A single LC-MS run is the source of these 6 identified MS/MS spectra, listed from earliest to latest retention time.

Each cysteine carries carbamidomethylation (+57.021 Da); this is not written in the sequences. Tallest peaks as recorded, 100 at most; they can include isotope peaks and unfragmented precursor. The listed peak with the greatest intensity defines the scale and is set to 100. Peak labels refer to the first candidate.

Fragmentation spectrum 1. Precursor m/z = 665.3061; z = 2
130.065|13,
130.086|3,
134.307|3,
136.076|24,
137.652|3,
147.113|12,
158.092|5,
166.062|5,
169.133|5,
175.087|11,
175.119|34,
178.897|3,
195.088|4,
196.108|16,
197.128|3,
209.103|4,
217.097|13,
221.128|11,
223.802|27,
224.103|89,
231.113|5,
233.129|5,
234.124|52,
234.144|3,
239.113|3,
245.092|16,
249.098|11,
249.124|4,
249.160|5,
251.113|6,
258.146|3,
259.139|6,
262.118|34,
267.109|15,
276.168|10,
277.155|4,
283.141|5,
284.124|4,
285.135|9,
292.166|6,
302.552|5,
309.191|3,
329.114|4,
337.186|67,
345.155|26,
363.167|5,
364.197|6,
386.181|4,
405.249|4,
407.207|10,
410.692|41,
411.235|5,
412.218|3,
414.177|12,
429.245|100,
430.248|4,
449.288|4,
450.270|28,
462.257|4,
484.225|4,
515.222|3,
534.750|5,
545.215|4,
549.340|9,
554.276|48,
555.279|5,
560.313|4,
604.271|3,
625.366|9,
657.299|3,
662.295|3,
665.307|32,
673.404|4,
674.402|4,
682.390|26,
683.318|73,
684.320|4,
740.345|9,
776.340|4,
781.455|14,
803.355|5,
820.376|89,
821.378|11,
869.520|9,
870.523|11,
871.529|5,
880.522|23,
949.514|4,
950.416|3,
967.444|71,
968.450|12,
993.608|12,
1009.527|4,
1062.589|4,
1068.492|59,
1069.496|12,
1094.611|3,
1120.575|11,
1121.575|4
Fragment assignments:
* 820.376 = y6
* 683.318 = y5
* 967.444 = y7
* 1068.492 = y8
* 234.124 = a2
* 554.276 = y4
* 410.692 = y6 2+
* 175.119 = y1
* 262.118 = b2
* 665.307 = parent 2+
* 345.155 = b3-H2O
* 245.092 = b2-NH3
* 267.109 = int HE
* 1069.496 = y8 13C
* 414.177 = int FHE
* 968.450 = y7 13C
* 821.378 = y6 13C
* 249.098 = int HE-H2O
* 221.128 = int FT-CO
* 407.207 = y3
* 276.168 = y2
* 285.135 = int FH
* 259.139 = y2-NH3
* 231.113 = int FT-H2O
* 555.279 = y4 13C
* 363.167 = b3
* 803.355 = y6-NH3
* 158.092 = y1-NH3
* 534.750 = y8 2+
* 484.225 = y7 2+
* 249.124 = int FT
* 386.181 = int TFH
* 776.340 = b6
* 545.215 = int HEFM
* 684.320 = y5 13C
* 239.113 = int HE-CO
* 950.416 = y7-NH3
* 515.222 = int TFHE
Shortlist:
- NFTFHEFMTR: very strong, 99%
Calculated monoisotopic mass: 1328.5972 Da; From protein: 1-aminocyclopropane-1-carboxylate oxidase isogeny 4 (KK1_043106, A0A151QZX9); Location: 341-350; Precursor neutral mass: 1328.598 Da; Residues the ladder does not order: N1-F2

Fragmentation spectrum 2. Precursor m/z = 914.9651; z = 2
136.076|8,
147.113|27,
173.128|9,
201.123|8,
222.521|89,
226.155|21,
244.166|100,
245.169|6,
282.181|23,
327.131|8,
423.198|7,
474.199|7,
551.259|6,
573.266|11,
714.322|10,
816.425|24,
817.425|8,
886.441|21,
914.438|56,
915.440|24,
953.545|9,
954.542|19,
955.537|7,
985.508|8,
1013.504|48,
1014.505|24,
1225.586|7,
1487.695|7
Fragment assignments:
* 244.166 = y2
* 1013.504 = b9
* 147.113 = y1
* 1014.505 = b9 13C
* 816.425 = y7
* 282.181 = b3-H2O
* 226.155 = y2-H2O
* 573.266 = int PDNFV
* 173.128 = int SL-CO
* 985.508 = a9
* 201.123 = int SL
* 817.425 = y7 13C
* 327.131 = int PDN
* 136.076 = imm(Y)
* 474.199 = int PDNF
* 1225.586 = b11
* 423.198 = int DAHV
* 245.169 = y2 13C
Shortlist:
- VSLYQDAHVPDNFVPK: strong, 90%
Calculated monoisotopic mass: 1827.9155 Da; From protein: Phospholipase D (KK1_000207, A0A151SH51); Location: 181-196; Precursor neutral mass: 1827.916 Da; Residues the ladder does not order: V1-V9, P10-D11, N12-V14

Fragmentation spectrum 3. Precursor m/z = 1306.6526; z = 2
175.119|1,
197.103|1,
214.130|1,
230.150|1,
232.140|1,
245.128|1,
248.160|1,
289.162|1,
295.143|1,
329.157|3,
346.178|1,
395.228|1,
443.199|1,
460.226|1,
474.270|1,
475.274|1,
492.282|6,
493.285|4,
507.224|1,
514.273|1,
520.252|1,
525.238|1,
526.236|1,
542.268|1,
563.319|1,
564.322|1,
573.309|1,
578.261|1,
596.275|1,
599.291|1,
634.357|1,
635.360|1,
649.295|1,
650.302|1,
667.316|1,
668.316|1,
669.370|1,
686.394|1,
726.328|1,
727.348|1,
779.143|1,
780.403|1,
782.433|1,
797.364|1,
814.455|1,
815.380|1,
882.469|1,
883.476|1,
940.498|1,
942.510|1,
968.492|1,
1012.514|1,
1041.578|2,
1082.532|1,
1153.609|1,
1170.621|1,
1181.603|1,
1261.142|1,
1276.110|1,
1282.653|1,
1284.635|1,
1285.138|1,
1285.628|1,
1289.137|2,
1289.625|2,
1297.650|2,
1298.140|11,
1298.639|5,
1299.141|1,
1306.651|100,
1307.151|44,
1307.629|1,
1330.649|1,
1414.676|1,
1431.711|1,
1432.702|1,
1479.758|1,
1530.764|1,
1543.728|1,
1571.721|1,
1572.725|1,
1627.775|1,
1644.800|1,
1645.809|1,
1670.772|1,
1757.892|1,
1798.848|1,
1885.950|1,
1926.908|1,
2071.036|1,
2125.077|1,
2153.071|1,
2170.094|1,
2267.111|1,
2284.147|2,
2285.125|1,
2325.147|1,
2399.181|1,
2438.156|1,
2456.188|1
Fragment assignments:
* 1306.651 = parent 2+
* 1307.151 = parent 2+ 13C
* 1298.140 = parent-NH3 2+
* 1298.639 = parent-NH3 2+ 13C
* 329.157 = b3
* 2284.147 = y20
* 1297.650 = parent-H2O 2+
* 1041.578 = y9
* 1431.711 = y12
* 1571.721 = b14
* 460.226 = y4
* 1644.800 = y14
* 175.119 = y1
* 2071.036 = y18
* 1757.892 = y15
* 1181.603 = b11
* 1530.764 = y13
* 686.394 = y6
* 1885.950 = y16
* 1082.532 = b10
* 1330.649 = y11
* 1299.141 = parent-NH3 2+ 13C2
* 443.199 = b4
* 1170.621 = y10
* 573.309 = y5
* 1153.609 = a11
* 2399.181 = y21
* 1627.775 = y14-NH3
* 814.455 = y7
* 1926.908 = b17
* 1798.848 = b16
* 525.238 = b5-NH3
* 942.510 = y8
* 2170.094 = y19
* 968.492 = b9
* 197.103 = b2-NH3
* 2267.111 = y20-NH3
* 2153.071 = b19
* 214.130 = b2
* 1543.728 = a14
* 1282.653 = b12
* 940.498 = a9
* 542.268 = b5
* 669.370 = y6-NH3
* 727.348 = b7
* 1432.702 = y12 13C
* 1414.676 = y12-NH3
* 1645.809 = y14 13C
* 2125.077 = a19
* 514.273 = a5
* 1572.725 = b14 13C
* 289.162 = y2
* 599.291 = b6
Shortlist:
- GRDNVGQQINVTCEVQQLLGNNR: very strong, 99%
Calculated monoisotopic mass: 2611.2885 Da; From protein: ATP synthase subunit beta, chloroplastic (atpB, A0A1D8DBZ8); Location: 51-73; Precursor neutral mass: 2611.291 Da; Residues the ladder does not order: G1-R2, G20-N21

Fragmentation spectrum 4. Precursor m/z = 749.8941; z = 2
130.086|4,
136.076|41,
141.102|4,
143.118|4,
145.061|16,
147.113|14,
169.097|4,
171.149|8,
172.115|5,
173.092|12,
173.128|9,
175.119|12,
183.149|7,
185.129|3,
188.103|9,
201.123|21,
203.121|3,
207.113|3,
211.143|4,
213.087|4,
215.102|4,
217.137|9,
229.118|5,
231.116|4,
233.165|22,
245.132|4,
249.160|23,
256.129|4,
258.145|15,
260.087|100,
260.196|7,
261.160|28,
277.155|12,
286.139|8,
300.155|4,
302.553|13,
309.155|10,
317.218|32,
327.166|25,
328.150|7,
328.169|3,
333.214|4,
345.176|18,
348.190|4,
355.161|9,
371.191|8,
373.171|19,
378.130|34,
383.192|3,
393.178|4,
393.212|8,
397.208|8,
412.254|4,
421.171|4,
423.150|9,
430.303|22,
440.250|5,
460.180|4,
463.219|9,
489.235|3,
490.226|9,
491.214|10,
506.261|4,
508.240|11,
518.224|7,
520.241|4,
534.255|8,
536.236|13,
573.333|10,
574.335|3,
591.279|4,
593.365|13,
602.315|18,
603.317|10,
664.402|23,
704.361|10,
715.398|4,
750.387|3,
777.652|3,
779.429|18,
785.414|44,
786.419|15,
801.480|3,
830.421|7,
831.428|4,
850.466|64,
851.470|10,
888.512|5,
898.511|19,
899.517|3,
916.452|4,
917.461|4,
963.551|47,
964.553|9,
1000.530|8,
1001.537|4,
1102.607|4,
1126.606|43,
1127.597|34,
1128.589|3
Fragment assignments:
* 260.087 = b3
* 850.466 = y8
* 963.551 = y9
* 1126.606 = y10
* 136.076 = imm(Y)
* 317.218 = y3
* 249.160 = int LY-CO
* 664.402 = y6
* 430.303 = y4
* 201.123 = int DL-CO
* 373.171 = b4
* 345.176 = a4
* 779.429 = y7
* 145.061 = b2
* 147.113 = y1
* 536.236 = b5
* 593.365 = y5
* 277.155 = int LY
* 508.240 = a5
* 851.470 = y8 13C
* 964.553 = y9 13C
* 355.161 = b4-H2O
* 463.219 = int YIAD
* 286.139 = int GDL
* 371.191 = int IADA
* 518.224 = b5-H2O
* 260.196 = y2
* 229.118 = int DL
* 130.086 = y1-NH3
* 348.190 = int YIA
* 421.171 = int ADAY
* 300.155 = int IAD
* 185.129 = int IA
Shortlist:
- SGDLYIADAYLGLK: very strong, 99%
Calculated monoisotopic mass: 1497.7715 Da; From protein: Strictosidine synthase 1 (KK1_032056, A0A151RUX1); Location: 118-131; Precursor neutral mass: 1497.774 Da; Residues the ladder does not order: S1-G2

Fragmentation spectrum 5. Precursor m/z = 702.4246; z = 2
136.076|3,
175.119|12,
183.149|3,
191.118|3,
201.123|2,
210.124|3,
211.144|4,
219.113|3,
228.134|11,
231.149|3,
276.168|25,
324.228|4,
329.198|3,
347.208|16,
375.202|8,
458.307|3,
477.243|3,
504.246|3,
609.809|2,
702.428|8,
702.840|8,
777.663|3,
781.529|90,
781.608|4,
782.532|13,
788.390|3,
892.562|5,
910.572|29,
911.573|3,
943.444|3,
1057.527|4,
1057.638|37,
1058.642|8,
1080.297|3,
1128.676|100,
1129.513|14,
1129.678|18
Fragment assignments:
* 1128.676 = y10
* 781.529 = y7
* 1057.638 = y9
* 910.572 = y8
* 276.168 = b2
* 1129.678 = y10 13C
* 347.208 = b3
* 782.532 = y7 13C
* 175.119 = y1
* 1058.642 = y9 13C
* 702.428 = parent 2+
* 892.562 = y8-H2O
* 324.228 = int PIL
* 211.144 = int PI
* 329.198 = b3-H2O
* 191.118 = int AF-CO
* 183.149 = int PI-CO
* 911.573 = y8 13C
* 219.113 = int AF
* 458.307 = y4
Shortlist:
- FKAFEPILLLGR: very strong, 99%
Calculated monoisotopic mass: 1402.8337 Da; From protein: 40S ribosomal protein S16 (KK1_015987, A0A151T364); Location: 49-60; Precursor neutral mass: 1402.835 Da; Residues the ladder does not order: F1-K2, P6-L8, L9-G11

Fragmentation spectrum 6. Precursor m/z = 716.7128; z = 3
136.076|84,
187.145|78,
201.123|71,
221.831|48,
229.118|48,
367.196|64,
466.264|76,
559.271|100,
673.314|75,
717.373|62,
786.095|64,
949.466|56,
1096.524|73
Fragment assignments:
* 559.271 = y5
* 136.076 = imm(Y)
* 466.264 = b5-H2O
* 673.314 = y6
* 1096.524 = y9
* 201.123 = a2
* 367.196 = b4-H2O
* 949.466 = y8
* 229.118 = b2
Shortlist:
- EVGVVAIPTSVFYLNPEEGK: strong, 90%
Calculated monoisotopic mass: 2147.1150 Da; From protein: Aminotransferase ybdL (KK1_001388, A0A151SKA8); Location: 356-375; Precursor neutral mass: 2147.117 Da; Residues the ladder does not order: E1-V2, G3-V11, Y13-L14, P16-K20

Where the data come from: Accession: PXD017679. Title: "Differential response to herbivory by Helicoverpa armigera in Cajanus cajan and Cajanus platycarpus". The sample comes from Cajanus cajan. Sample conditions: material: leaf. Protease: trypsin. Instrument = Q Exactive HF.